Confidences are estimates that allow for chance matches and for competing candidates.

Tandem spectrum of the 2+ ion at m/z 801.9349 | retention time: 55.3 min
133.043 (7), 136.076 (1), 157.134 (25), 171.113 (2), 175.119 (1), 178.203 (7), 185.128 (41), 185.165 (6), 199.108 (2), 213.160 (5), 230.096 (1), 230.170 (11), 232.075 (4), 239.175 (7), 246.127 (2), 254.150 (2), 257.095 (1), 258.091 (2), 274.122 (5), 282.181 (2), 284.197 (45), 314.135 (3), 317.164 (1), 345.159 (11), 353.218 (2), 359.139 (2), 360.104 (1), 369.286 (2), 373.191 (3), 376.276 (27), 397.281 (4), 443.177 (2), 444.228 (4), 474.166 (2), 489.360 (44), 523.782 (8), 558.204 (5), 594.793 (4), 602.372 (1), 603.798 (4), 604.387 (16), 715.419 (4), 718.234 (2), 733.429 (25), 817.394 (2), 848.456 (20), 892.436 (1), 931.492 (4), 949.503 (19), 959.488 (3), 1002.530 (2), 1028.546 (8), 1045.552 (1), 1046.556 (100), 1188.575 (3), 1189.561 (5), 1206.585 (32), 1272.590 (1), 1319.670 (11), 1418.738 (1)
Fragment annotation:
- y1 +K[+229.1629], 376.276
- y2 +L, 489.360
- y3 +D, 604.387
- y4 +E, 733.429
- y5 +D, 848.456
- y6 +T, 949.503
- y7 +P, 1046.556
- y7^2+, 523.782
- y8 +C[+57.0215], 1206.585
- y8^2+, 603.798
- y9 +I, 1319.670
- y10 +V, 1418.738
- b2 +AI, 185.128
- b3 +V, 284.197
- b4 +I, 397.281
- y4-H2O, 715.419
- y6-H2O, 931.492
- y7-H2O, 1028.546
- y8-H2O, 1188.575
- y8-NH3, 1189.561
- y8-H2O^2+, 594.793
- a2, 157.134
- a4, 369.286
- internal PT-CO, 171.113
- internal IV-CO, 185.165
- internal PT, 199.108
- internal IV, 213.160
- internal C[+57.0215]P-CO, 230.096
- internal IC[+57.0215]-CO, 246.127
- internal C[+57.0215]P, 258.091
- internal IC[+57.0215], 274.122
- internal PTD, 314.135
- internal C[+57.0215]PT, 359.139
- internal DED, 360.104
- internal VIC[+57.0215], 373.191
- internal PTDE, 443.177
- internal C[+57.0215]PTD, 474.166
- internal PTDED, 558.204
- imm C(cam), 133.043
- whole tag, 230.170
Sequence: AIVIC[+57.0215]PTDEDLK[+229.1629]
Estimated confidence: confident, 99%
Molecular formula: C67[13C]4H120N15[15N]O23S
Theoretical neutral mass: 1601.8537 Da
Mass error: +0.9 ppm
Share of listed intensity explained: 90%
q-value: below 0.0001
Protein: Heterogeneous nuclear ribonucleoprotein U-like protein 1 (Hnrnpul1, Q8VDM6)
Precursor neutral mass: 1601.855 Da
Stretches of unproven order: A1-I2

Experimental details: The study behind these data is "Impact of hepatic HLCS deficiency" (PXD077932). Sample: Mus musculus. Sample details: run type: fraction series; material: liver; genotype: Hlcs floxed; time: 24 h fasted; tmt mix: eGFP-injected control and iCre-injected Hlcs liver knockout; fraction: 22. The peptides result from digestion with trypsin. Mass spectrometer: Orbitrap Fusion Lumos. Fragmentation method: HCD.